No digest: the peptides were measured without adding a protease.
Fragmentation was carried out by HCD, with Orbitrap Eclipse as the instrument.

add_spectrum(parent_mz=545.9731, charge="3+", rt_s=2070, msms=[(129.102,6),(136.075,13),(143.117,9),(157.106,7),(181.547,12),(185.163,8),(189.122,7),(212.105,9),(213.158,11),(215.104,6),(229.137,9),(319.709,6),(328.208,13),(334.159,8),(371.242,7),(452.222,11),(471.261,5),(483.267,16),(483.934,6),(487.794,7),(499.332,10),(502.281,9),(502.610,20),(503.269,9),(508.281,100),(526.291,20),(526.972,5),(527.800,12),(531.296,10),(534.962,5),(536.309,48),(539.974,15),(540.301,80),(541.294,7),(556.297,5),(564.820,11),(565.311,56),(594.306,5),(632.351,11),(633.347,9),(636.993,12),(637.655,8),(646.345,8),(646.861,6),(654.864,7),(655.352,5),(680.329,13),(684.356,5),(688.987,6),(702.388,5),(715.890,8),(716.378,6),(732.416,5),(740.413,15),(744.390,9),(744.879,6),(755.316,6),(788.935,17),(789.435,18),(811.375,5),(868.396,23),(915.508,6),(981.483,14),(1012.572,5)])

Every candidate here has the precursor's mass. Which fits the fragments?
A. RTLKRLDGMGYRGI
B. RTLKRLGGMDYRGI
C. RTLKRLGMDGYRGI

The answer is C.

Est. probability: 0.99
Assigned peaks: 189.122 -> y2 | 508.281 -> y4 | 565.311 -> y5 | 680.329 -> y6 | 811.375 -> y7 | 868.396 -> y8 | 981.483 -> y9 | 633.347 -> y11^2 | 740.413 -> y13^2 | 371.242 -> b3 | 499.332 -> b4 | 536.309 -> b9^2 | 564.820 -> b10^2 | 646.345 -> b11^2 | 319.709 -> b5-17^2 | 527.800 -> b9-17^2 | 556.297 -> b10-17^2 | 715.890 -> b12-17^2 | 744.390 -> b13-17^2 | 539.974 -> parent-18^3 | 540.301 -> parent-17^3 | 136.075 -> immonium Y